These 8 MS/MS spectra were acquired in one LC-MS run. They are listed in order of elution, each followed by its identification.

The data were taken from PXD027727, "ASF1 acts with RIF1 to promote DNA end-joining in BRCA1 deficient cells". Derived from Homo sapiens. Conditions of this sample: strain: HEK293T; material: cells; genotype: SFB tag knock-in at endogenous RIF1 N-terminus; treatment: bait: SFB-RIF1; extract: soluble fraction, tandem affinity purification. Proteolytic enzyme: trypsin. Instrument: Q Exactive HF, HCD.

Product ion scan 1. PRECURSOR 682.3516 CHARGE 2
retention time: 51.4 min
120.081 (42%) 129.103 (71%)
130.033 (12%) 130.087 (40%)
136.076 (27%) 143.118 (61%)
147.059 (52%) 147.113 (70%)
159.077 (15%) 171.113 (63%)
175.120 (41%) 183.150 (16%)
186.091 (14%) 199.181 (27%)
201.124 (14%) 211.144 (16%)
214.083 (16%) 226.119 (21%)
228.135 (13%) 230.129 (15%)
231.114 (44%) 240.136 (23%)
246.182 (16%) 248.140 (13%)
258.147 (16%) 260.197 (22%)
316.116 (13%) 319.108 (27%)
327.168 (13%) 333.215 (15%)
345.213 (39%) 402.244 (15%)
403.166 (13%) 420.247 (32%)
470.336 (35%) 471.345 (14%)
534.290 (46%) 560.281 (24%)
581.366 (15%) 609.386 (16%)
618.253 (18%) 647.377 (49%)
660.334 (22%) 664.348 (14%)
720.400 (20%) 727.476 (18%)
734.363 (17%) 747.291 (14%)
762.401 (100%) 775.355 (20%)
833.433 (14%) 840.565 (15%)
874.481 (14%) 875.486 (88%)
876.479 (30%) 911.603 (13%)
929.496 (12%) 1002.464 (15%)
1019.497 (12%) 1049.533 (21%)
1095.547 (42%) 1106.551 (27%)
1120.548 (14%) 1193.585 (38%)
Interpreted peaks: y1 = 147.113; y2 = 246.182; y3 = 333.215; y4 = 420.247; y5 = 534.290; y6 = 647.377; y7 = 762.401; y8 = 875.486; y9 = 1049.533; y10 = 1106.551; y11 = 1193.585; b2 = 171.113; b3 = 258.147; y1-H2O = 129.103; y1-NH3 = 130.087; b3-H2O = 240.136; a2 = 143.118; AS internal = 159.077; IN internal = 228.135; SGC[+71.0371] internal = 319.108; C[+71.0371]LD internal = 403.166
Match: VASGC[+71.0371]LDINSSVK - 90%
Protein match: Propionyl-CoA carboxylase beta chain, mitochondrial (PCCB, P05166)
Species: Homo sapiens

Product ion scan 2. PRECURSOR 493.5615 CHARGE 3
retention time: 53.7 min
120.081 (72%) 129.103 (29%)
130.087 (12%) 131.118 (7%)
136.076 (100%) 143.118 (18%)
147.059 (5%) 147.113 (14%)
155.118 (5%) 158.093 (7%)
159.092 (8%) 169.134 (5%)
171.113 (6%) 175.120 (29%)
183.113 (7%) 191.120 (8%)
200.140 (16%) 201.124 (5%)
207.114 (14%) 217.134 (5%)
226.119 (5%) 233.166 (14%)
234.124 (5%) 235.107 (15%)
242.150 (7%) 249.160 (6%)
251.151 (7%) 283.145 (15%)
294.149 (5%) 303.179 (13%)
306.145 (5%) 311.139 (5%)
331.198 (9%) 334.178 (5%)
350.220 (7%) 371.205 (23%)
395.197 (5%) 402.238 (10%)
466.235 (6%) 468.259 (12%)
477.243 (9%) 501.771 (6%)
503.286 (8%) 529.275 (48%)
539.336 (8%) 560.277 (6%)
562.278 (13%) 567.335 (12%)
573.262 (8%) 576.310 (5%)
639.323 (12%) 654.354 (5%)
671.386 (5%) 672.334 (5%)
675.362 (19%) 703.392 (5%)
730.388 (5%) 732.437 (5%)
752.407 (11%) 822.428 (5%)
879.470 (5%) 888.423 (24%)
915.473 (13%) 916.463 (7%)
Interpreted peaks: y1 = 147.113; y2 = 294.149; y3 = 395.197; y4 = 466.235; b2 = 171.113; b3 = 334.178; y1-H2O = 129.103; y1-NH3 = 130.087; y3-CH4SO = 331.198; y4-CH4SO = 402.238; y5-CH4SO = 503.286; a2 = 143.118; YAA internal = 306.145; imm. F = 120.081; imm. Y = 136.076
Match: GLYAAFDC[+71.0371]TATM[+15.9949]K - 90%
Protein match: Pyruvate carboxylase, mitochondrial (PC, P11498)
Species: Homo sapiens

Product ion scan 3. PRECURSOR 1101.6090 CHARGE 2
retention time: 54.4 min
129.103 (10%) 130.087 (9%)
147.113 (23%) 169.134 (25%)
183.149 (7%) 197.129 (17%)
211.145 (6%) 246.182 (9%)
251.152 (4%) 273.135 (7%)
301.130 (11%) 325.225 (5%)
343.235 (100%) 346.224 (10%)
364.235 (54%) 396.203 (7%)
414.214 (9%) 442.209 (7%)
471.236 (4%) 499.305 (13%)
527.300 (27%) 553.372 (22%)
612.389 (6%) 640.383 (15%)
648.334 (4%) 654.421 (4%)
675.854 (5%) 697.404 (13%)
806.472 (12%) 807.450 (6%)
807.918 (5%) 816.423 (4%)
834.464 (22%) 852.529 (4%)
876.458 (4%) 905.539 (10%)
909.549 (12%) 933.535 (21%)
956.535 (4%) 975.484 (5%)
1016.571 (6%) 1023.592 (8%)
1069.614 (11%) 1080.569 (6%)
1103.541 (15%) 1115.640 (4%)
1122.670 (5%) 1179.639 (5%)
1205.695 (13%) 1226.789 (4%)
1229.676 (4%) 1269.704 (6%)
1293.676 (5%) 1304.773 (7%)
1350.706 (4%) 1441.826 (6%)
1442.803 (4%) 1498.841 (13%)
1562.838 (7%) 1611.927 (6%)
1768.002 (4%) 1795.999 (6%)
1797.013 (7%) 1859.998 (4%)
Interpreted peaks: y1 = 147.113; y2 = 246.182; y3 = 343.235; y5 = 553.372; y6 = 654.421; y8 = 852.529; y9 = 909.549; y10 = 1023.592; y12 = 1269.704; y15 = 1562.838; b3 = 364.235; b4 = 527.300; b5 = 640.383; b6 = 697.404; b7 = 834.464; b8 = 933.535; b9 = 1080.569; b10 = 1179.639; b11 = 1293.676; b12 = 1350.706; b12²⁺ = 675.854; b17 = 1859.998; y1-H2O = 129.103; y1-NH3 = 130.087; y3-H2O = 325.225; y12-CH4SO = 1205.695; y14-CH4SO = 1441.826; y15-CH4SO = 1498.841; y16-CH4SO = 1611.927; b3-H2O = 346.224; b9-CH4SO = 1016.571; b10-CH4SO = 1115.640; b11-CH4SO = 1229.676; b15-H2O²⁺ = 816.423; b17-CH4SO = 1795.999; a4 = 499.305; a5 = 612.389; a7 = 806.472; a8 = 905.539; p-CH4SO²⁺ = 1069.614; PV-CO internal = 169.134; PI-CO internal = 183.149; PV internal = 197.129; PI internal = 211.145; LH internal = 251.152; HY-CO internal = 273.135; HY internal = 301.130; LHY internal = 414.214; HYLG internal = 471.236; b17-CH4SO 13C = 1797.013
Match: LLHYLGHVM(ox)VNGPTTPIPVK - 99%
PTMs: oxidation on M9
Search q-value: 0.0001
Protein match: Pyruvate carboxylase, mitochondrial (PC, P11498)
Species: Homo sapiens

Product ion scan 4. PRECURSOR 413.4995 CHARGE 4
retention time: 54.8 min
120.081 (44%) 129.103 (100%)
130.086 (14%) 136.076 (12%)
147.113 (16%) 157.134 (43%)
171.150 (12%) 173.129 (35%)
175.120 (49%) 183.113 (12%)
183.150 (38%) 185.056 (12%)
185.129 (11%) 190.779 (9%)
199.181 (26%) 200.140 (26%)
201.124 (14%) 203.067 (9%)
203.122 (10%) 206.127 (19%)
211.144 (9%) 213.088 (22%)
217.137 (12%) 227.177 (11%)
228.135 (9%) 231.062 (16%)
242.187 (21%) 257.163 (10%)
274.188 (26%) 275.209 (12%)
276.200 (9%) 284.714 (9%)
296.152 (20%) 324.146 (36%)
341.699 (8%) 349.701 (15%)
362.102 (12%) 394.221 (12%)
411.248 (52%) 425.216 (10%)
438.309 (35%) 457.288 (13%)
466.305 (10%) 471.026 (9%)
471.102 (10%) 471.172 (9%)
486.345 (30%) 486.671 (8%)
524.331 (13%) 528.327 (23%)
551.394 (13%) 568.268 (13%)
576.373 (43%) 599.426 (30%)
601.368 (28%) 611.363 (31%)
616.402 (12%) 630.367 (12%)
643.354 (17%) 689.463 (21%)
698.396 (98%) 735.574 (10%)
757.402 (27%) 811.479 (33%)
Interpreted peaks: y1 = 175.120; y2 = 274.188; y3 = 411.248; y3²⁺ = 206.127; y4 = 524.331; y5 = 611.363; y6 = 698.396; y6²⁺ = 349.701; y7 = 811.479; b2 = 242.187; y2-NH3 = 257.163; y3-NH3 = 394.221; b5-CH4SO = 551.394; SSIH internal = 425.216
Match: LKLLM(ox)QPLSSIHVR - 99%
PTMs: oxidation on M5
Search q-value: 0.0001
Protein match: Telomere-associated protein RIF1 (RIF1, Q5UIP0)
Species: Homo sapiens
Likely co-fragmented peptide: HWPFMVVNDAGRPK (4+, m/z 414.21): y1 = 147.113; b2 = 324.146; y4 = 457.288; y5 = 528.327; b4 = 568.268; y6 = 643.354; y7 = 757.402

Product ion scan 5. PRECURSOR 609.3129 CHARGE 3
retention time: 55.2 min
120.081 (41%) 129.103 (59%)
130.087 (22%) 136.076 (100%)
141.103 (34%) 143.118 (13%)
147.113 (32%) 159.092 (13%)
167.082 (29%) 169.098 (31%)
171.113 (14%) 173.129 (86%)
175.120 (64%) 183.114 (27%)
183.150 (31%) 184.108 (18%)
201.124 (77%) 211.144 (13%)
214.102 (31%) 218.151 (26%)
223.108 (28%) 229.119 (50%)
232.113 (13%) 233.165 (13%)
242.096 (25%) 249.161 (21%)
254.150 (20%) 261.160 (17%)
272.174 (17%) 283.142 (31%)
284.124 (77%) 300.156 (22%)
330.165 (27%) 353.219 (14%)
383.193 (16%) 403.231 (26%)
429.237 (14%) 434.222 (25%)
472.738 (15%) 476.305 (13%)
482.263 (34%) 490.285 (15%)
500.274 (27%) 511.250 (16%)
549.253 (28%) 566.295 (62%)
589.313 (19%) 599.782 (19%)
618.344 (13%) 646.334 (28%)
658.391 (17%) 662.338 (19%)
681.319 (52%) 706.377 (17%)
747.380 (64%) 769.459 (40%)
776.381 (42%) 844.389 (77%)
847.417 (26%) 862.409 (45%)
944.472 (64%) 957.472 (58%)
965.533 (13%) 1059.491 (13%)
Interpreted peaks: y1 = 147.113; y2 = 218.151; y4 = 434.222; y5 = 549.253; y6 = 662.338; y7 = 776.381; y8 = 847.417; y9 = 944.472; y9²⁺ = 472.738; y10 = 1059.491; b2 = 201.124; b3 = 330.165; b4 = 429.237; b5 = 500.274; y1-H2O = 129.103; y1-NH3 = 130.087; b2-H2O = 183.114; b5-H2O = 482.263; a2 = 173.129; PAN internal = 283.142; PAD internal = 284.124; EVA internal = 300.156; VPAD internal = 383.193; PANLD internal = 511.250
Match: TVEVAVPADPANLDSEAK - 99%
PTMs: none
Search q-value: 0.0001
Protein match: Acetyl-CoA carboxylase 2 (ACACB, O00763)
Species: Homo sapiens

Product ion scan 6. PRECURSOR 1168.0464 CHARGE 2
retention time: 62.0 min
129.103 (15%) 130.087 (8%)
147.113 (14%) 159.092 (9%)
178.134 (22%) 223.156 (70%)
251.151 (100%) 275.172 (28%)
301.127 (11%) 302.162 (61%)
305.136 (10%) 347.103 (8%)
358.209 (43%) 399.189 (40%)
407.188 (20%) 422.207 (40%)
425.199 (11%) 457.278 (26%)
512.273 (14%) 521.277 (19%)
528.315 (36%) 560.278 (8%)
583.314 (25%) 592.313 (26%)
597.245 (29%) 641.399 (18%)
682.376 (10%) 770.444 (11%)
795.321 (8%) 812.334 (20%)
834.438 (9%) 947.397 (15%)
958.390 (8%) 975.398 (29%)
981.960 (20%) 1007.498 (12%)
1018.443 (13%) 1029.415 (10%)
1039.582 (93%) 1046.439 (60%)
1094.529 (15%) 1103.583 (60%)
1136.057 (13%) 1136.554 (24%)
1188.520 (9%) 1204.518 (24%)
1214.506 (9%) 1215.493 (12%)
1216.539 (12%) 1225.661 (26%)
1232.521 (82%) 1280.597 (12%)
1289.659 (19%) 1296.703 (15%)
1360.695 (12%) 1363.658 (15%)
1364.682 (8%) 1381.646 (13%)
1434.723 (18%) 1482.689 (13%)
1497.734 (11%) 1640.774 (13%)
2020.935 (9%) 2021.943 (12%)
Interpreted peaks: y1 = 147.113; y3 = 275.172; y4 = 422.207; y5 = 521.277; y6 = 592.313; y8 = 834.438; y11 = 1103.583; y12 = 1289.659; y13 = 1360.695; b2 = 251.151; b3 = 425.199; b5 = 597.245; b7 = 812.334; b8 = 975.398; b9 = 1046.439; b10 = 1232.521; y1-H2O = 129.103; y1-NH3 = 130.087; y4-CH4SO = 358.209; y5-CH4SO = 457.278; y6-CH4SO = 528.315; y7-CH4SO = 641.399; y8-CH4SO = 770.444; y11-CH4SO = 1039.582; y12-CH4SO = 1225.661; y13-CH4SO = 1296.703; y19-CH4SO = 2020.935; b3-H2O = 407.188; b9-NH3 = 1029.415; b10-H2O = 1214.506; b10-NH3 = 1215.493; a2 = 223.156; a9 = 1018.443; a10 = 1204.518; p-CH4SO²⁺ = 1136.057; C[+71.0371]GD internal = 347.103; PTAE internal = 399.189; PTAEI internal = 512.273; PTAEIA internal = 583.314; imm. W = 159.092; p-CH4SO²⁺ 13C = 1136.554; y19-CH4SO 13C = 2021.943
Match: HLC[+71.0371]GDTNYAWPTAEIAVM[+15.9949]GAK - 90%
Protein match: Propionyl-CoA carboxylase beta chain, mitochondrial (PCCB, P05166)
Species: Homo sapiens

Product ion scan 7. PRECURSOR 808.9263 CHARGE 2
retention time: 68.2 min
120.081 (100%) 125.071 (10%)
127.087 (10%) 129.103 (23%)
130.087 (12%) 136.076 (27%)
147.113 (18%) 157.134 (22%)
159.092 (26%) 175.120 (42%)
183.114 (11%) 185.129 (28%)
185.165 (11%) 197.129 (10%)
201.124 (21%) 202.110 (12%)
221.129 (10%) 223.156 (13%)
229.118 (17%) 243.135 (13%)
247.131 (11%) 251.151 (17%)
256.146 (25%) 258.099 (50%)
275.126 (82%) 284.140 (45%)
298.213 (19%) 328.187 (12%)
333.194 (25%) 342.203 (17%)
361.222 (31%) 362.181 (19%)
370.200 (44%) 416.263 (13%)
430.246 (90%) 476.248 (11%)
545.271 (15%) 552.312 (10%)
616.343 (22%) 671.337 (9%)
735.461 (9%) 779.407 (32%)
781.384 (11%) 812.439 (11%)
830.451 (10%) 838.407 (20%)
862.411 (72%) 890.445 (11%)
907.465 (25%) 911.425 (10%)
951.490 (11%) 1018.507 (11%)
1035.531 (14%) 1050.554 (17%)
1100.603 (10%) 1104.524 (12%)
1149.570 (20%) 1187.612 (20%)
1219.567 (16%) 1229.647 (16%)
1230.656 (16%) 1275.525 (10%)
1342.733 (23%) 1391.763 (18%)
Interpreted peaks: y1 = 147.113; y2 = 333.194; y3 = 430.246; y4 = 545.271; y9 = 1100.603; y10 = 1229.647; y11 = 1342.733; b2 = 275.126; b7 = 830.451; b10 = 1187.612; y1-H2O = 129.103; y1-NH3 = 130.087; b3-H2O = 370.200; b7-H2O = 812.439; a2 = 247.131; imm. W = 159.092; y10 13C = 1230.656
Match: HHLELSLLEDPWK - 99%
PTMs: none
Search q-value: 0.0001
Protein match: GTPase Era, mitochondrial (ERAL1, O75616)
Species: Homo sapiens
Likely co-fragmented peptide: AILVDLEPGTMDSVR (2+, m/z 808.42): y1 = 175.120; b2 = 185.129; b3 = 298.213; y3 = 361.222; y4 = 476.248; y8 = 862.411; y11 = 1219.567

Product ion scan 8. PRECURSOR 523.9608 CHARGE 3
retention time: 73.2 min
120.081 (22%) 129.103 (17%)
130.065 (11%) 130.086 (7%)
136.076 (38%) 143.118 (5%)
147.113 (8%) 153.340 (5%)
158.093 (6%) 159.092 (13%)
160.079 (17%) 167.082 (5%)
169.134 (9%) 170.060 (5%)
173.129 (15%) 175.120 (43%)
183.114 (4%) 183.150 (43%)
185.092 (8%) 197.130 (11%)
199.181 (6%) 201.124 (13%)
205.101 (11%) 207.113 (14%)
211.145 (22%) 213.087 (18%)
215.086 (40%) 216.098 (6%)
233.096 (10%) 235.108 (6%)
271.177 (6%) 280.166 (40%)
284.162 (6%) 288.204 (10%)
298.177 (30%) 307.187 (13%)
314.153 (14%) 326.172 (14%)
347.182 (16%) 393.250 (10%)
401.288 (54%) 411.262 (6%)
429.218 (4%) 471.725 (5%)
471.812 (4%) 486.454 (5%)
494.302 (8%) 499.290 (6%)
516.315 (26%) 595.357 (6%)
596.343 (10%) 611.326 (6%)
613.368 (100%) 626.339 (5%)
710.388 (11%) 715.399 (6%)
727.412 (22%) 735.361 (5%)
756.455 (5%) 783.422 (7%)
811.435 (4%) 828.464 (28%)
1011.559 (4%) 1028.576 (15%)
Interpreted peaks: y1 = 175.120; y2 = 288.204; y3 = 401.288; y4 = 516.315; y5 = 613.368; y5²⁺ = 307.187; y6 = 727.412; y7 = 828.464; y9 = 1028.576; b2 = 233.096; b4 = 429.218; y1-NH3 = 158.093; y2-NH3 = 271.177; y4-NH3 = 499.290; y5-H2O = 595.357; y5-NH3 = 596.343; y6-NH3 = 710.388; y7-NH3 = 811.435; b2-H2O = 215.086; b3-H2O = 314.153; b6-H2O = 611.326; a2 = 205.101; VP-CO internal = 169.134; TV-CO internal = 173.129; TV-H2O internal = 183.114; PI-CO internal = 183.150; PD-CO internal = 185.092; VP internal = 197.130; TV internal = 201.124; PI internal = 211.145; PD internal = 213.087; TN internal = 216.098; TVP-H2O internal = 280.166; TVP internal = 298.177; PDL internal = 326.172; TVPI internal = 411.262
Match: MTVPISITNPDLLR - 99%
PTMs: none
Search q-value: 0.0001
Protein match: Acetyl-CoA carboxylase 2 (ACACB, O00763)
Species: Homo sapiens